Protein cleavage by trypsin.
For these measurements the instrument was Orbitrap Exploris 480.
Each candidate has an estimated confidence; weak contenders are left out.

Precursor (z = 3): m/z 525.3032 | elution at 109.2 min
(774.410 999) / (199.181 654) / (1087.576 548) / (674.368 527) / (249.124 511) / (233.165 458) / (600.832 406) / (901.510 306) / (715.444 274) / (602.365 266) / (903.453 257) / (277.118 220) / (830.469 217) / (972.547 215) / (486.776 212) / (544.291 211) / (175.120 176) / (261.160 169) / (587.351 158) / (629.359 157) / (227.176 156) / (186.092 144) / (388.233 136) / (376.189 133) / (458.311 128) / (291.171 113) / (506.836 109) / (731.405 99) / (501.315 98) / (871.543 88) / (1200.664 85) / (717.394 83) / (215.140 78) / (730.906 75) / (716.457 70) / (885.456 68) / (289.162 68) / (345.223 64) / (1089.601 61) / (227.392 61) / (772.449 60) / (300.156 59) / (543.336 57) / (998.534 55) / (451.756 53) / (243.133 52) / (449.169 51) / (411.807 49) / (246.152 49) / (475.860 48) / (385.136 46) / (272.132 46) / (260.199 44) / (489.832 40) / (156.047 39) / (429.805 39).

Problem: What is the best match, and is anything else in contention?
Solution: ILFLDAADKELVAR
Match confidence: very high, 99%

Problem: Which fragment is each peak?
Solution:
199.181 → a2
1087.576 → y10
674.368 → y12 2+
233.165 → int LF-CO
600.832 → y11 2+
901.510 → y8
715.444 → y6
602.365 → b5
830.469 → y7
972.547 → y9
486.776 → y9 2+
544.291 → y10 2+
175.120 → y1
261.160 → int LF
587.351 → y5
227.176 → b2
376.189 → int FLD
458.311 → y4
731.405 → y13 2+ iso1
1200.664 → y11
215.140 → int EL-CO
730.906 → y13 2+
345.223 → y3
300.156 → int LDA
243.133 → int EL
246.152 → y2